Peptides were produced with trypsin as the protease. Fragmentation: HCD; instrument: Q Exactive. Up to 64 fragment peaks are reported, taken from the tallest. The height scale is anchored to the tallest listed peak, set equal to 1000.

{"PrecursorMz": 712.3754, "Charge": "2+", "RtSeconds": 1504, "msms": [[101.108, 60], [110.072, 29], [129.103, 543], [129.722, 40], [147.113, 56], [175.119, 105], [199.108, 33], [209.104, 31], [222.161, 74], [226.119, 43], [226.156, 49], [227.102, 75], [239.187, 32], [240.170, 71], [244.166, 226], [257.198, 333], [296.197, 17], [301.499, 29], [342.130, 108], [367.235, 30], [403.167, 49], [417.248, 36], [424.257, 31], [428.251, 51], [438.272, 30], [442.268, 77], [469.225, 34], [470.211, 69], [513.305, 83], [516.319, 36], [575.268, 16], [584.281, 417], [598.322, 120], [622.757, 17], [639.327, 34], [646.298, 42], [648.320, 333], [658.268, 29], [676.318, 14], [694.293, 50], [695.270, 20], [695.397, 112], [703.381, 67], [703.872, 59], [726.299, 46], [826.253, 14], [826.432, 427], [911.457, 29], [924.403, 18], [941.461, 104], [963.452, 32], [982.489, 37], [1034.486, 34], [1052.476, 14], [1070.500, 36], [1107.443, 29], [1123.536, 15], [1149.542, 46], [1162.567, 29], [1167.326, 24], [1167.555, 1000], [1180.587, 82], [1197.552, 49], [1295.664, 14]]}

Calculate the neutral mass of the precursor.
It is 1422.736 Da, since (m/z − 1.00728) × 2 gives that value.

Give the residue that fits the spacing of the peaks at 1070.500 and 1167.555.
The gap amounts to 97.055; the matching residue is proline (P) at residue mass 97.053.

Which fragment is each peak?
y(1) (147.11); y(2) (244.17); y(4) (442.27); y(5) (513.31); y(8) (826.43); y(9) (941.46); y(10) (1070.50); y(11) (1167.56); y(11) 2+ (584.28); b(2) (257.20); b(5) (598.32); b(8) (911.46); b(9) (982.49); b(11) (1180.59); b(12) 2+ (639.33); y(1)-H2O (129.10); y(2)-H2O (226.16); y(4)-H2O (424.26); y(11)-H2O (1149.54); b(2)-H2O (239.19); b(2)-NH3 (240.17); b(11)-H2O (1162.57); a(1) (101.11); internal PT (199.11); internal PE (227.10); internal PED (342.13)

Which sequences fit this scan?
KKPEDPSEAPTPK
Confidence in the match: 0.99

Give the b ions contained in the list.
b2, b5, b8, b9, b11 and b12.

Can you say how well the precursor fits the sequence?
Calc. m/z 712.3750, error +0.6 ppm.